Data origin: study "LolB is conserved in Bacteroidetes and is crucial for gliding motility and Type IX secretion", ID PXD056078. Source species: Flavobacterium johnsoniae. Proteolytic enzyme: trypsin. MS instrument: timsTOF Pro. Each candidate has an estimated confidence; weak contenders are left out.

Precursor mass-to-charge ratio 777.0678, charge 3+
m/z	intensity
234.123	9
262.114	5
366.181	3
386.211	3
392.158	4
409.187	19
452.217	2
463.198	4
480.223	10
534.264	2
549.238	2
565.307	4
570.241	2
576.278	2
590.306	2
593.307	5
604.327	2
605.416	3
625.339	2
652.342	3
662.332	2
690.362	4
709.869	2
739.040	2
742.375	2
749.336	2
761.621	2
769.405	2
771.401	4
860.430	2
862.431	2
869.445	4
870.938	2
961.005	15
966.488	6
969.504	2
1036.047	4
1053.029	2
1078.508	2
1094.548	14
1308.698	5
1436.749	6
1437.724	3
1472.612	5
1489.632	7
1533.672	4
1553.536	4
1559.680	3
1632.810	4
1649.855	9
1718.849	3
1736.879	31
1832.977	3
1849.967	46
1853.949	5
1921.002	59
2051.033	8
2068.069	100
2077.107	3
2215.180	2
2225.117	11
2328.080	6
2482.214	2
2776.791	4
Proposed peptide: NFFALSNVQTIQSTSTASEKR, 0.99
PTMs: none
Calculated mass: 2328.1710 Da
Precursor error: +4.5 ppm
Intensity explained: 75%
Cleavages seen: 9 of 20
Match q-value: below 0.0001
Protein: SusC-like TonB-dependent receptor (Fjoh_2043, A5FI95)
Residues: 573-593
Measured neutral mass: 2328.182 Da
Stretches of unproven order: N1-F2, N7-V8, Q9-T10, S13-R21
Annotated peaks: {"y9": 966.488, "y10": 1094.548, "y11 2+": 604.327, "y13": 1436.749, "y15": 1649.855, "y16": 1736.879, "y17": 1849.967, "y18": 1921.002, "y18 2+": 961.005, "y19": 2068.069, "b3": 409.187, "b4": 480.223, "b5": 593.307, "y8-NH3": 862.431, "y13-H2O 2+": 709.869, "y15-NH3": 1632.810, "y16-H2O": 1718.849, "y16-NH3 2+": 860.430, "y19-NH3": 2051.033, "b3-NH3": 392.158, "b4-NH3": 463.198, "b5-NH3": 576.278, "b6-H2O": 662.332, "a2": 234.123, "precursor-NH3 3+": 771.401, "internal FFA": 366.181}